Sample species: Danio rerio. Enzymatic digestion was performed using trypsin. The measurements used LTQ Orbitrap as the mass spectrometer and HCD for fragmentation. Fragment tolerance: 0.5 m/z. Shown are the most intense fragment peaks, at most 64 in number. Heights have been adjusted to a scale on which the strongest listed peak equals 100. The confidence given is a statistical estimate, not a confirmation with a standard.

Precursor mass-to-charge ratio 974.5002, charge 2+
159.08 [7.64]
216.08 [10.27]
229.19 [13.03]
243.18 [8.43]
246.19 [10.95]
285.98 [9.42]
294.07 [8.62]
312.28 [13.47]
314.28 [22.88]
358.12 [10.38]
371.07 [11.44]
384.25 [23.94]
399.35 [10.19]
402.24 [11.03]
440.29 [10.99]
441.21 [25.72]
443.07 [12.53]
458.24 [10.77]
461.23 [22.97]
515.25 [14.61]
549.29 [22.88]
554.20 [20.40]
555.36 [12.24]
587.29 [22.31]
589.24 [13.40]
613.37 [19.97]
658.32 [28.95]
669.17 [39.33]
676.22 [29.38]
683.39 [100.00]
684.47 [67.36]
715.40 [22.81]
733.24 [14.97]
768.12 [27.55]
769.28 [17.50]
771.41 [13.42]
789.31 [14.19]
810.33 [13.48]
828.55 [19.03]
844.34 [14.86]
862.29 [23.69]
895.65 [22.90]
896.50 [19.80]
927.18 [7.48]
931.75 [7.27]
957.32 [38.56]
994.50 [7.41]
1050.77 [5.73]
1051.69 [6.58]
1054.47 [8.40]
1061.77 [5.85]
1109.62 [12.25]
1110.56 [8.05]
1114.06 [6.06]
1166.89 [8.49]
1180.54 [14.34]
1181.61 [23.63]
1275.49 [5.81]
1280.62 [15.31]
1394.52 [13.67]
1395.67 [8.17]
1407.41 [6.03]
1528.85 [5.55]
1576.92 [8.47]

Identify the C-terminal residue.
Lysine (K)

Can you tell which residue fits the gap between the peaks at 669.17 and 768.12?
Observed 98.95, residue mass 99.07, matched to valine (V).

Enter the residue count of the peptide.
Residue count: 18.

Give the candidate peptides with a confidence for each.
[Gln->pyro-Glu]-QTVELDVADVPDPPKDVK (0.99)

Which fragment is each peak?
y2-NH3+ 229.19, y2+ 246.19, b3-H2O+ 294.07, b3+ 312.28, b4+ 441.21, b5+ 554.20, b6+ 669.17, y6+ 683.39, b7+ 768.12, b7+ isotope 769.28, y8+ 895.65, y9+ 994.50, y10+ 1109.62, y10+ isotope 1110.56, y11+ 1180.54, y13+ 1394.52, y13+ isotope 1395.67

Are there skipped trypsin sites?
1 found, after K15.

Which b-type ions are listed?
b3, b4, b5, b6 and b7.

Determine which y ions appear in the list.
y2, y6, y8, y9, y10, y11 and y13.